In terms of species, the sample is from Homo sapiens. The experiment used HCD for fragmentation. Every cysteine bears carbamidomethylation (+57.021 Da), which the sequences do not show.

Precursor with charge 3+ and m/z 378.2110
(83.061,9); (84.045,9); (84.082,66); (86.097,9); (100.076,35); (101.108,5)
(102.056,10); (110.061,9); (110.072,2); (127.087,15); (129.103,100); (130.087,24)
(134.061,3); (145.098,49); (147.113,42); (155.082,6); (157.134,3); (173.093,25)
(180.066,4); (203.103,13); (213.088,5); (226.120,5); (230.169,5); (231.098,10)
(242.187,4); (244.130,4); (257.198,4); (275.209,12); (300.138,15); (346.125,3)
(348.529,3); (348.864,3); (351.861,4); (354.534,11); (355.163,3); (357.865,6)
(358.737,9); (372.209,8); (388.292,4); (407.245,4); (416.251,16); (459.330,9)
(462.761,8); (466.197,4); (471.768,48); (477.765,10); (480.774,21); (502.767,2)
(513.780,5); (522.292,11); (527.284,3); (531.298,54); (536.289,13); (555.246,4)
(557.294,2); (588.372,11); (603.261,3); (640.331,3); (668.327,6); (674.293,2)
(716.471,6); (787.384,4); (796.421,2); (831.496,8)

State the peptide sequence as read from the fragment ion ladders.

With a charge of 3+, the precursor at m/z 378.2110 amounts to 1131.611 Da as a neutral molecule.

y series read C-terminus first; origin at water plus a proton (19.018):
y1 147.113: +128.095 = K
y2 275.209: +128.096 = K
y3 388.292: +113.083 = L/I
y4 459.330: +71.038 = A
y5 588.372: +129.042 = E
y6 716.471: +128.099 = K
y7 831.496: +115.025 = D
Last y ion to whole peptide (MH+): 301.12 = a mass that would fit D + W

These steps get as far as <gap 301.12>DKEALKK, leaving the gaps open. I and L are not distinguished.

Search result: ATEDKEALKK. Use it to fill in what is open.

Gap 301.12 -> ATE (301.127)
Its calculated mass is 1131.614 Da, and the precursor gives 1131.611.

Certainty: fairly high
Identified fragments:
* 147.113 = y1
* 275.209 = y2
* 388.292 = y3
* 459.330 = y4
* 230.169 = y4 2+
* 588.372 = y5
* 716.471 = y6
* 358.737 = y6 2+
* 831.496 = y7
* 416.251 = y7 2+
* 480.774 = y8 2+
* 531.298 = y9 2+
* 354.534 = y9 3+
* 173.093 = b2
* 129.103 = y1-H2O
* 130.087 = y1-NH3
* 257.198 = y2-H2O
* 407.245 = y7-H2O 2+
* 471.768 = y8-H2O 2+
* 522.292 = y9-H2O 2+
* 155.082 = b2-H2O
* 145.098 = a2
* 372.209 = precursor-H2O 3+
* 203.103 = TE-CO internal
* 213.088 = TE-H2O internal
* 231.098 = TE internal
* 242.187 = LK internal
* 244.130 = DK internal
* 346.125 = TED internal
* 84.045 = immonium E-H2O
* 84.082 = immonium K-NH3
* 86.097 = immonium L/I
* 101.108 = immonium K
* 102.056 = immonium E